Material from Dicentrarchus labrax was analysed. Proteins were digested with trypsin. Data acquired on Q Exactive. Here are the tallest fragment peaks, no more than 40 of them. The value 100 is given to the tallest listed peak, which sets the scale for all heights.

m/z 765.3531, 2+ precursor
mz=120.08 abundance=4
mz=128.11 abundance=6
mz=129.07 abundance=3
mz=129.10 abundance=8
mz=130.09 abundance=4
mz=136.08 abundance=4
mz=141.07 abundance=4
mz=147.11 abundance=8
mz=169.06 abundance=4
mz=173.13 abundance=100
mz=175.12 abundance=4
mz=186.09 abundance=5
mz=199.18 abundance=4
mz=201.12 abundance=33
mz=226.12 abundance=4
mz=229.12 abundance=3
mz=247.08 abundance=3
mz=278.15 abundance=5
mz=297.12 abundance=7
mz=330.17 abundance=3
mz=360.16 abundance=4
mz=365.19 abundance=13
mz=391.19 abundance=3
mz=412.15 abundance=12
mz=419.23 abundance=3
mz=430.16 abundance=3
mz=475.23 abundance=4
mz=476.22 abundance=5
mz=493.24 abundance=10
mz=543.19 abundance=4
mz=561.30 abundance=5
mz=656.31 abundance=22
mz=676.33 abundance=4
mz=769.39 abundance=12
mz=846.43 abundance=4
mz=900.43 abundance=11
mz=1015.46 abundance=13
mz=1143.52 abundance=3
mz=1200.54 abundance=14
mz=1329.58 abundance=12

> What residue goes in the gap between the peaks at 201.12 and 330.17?
The two peaks differ by 129.05; this matches glutamate (E), residue mass 129.04.

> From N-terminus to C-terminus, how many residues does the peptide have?
Residue count: 13.

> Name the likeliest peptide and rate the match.
TVEGQDMLYQSMK (confident)

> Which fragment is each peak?
y1-H2O 129.10, y1-NH3 130.09, Y immonium 136.08, y1 147.11, a2 173.13, internal-GQ 186.09, b2 201.12, internal-VE 229.12, internal-DM 247.08, y2 278.15, b3 330.17, internal-DML 360.16, y3 365.19, internal-EGQD 430.16, y4-H2O 475.23, y4-NH3 476.22, y4 493.24, y5 656.31, y6 769.39, y7 900.43, y8 1015.46, y9 1143.52, y10 1200.54, y11 1329.58

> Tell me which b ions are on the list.
b2 and b3.

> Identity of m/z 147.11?
The peak at m/z 147.11 is y1: the last residue (K), charge 1+.